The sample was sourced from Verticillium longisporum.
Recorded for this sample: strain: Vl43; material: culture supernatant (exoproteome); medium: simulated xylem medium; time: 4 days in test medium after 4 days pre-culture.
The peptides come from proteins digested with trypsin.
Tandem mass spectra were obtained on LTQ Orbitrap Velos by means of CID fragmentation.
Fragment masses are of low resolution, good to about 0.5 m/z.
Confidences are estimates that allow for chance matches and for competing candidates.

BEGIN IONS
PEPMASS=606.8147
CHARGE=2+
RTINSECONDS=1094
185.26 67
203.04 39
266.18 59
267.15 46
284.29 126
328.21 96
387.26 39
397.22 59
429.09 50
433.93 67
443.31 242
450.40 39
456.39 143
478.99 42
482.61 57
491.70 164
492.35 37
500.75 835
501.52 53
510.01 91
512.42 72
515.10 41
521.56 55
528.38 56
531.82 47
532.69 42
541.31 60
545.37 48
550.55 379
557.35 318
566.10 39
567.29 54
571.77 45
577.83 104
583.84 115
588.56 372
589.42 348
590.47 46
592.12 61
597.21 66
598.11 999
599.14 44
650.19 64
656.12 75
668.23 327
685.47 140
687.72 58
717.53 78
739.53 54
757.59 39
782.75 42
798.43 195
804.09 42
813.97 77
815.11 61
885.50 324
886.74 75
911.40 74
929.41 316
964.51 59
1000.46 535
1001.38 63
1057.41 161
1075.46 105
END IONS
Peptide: IVDSLQTGDKH (99%)
Modified residues: none | Formula: C51H85N15O19 | Precursor error: +0.2 ppm | Intensity explained: 63% | Backbone bonds with an ion: 9 of 10 | Neutral mass: 1211.615 Da | Specificity: one end was not made by the enzyme
Peak assignments: 284.29: y(2) | 456.39: y(4) | 557.35: y(5) | 685.47: y(6) | 798.43: y(7) | 885.50: y(8) | 443.31: y(8)++ | 1000.46: y(9) | 500.75: y(9)++ | 550.55: y(10)++ | 328.21: b(3) | 528.38: b(5) | 757.59: b(7) | 929.41: b(9) | 1057.41: b(10) | 266.18: y(2)-H2O | 491.70: y(9)-H2O++ | 397.22: b(4)-H2O | 739.53: b(7)-H2O | 911.40: b(9)-H2O | 185.26: a(2) | 387.26: a(4) | 598.11: precursor-H2O++ | 1001.38: y(9) M+1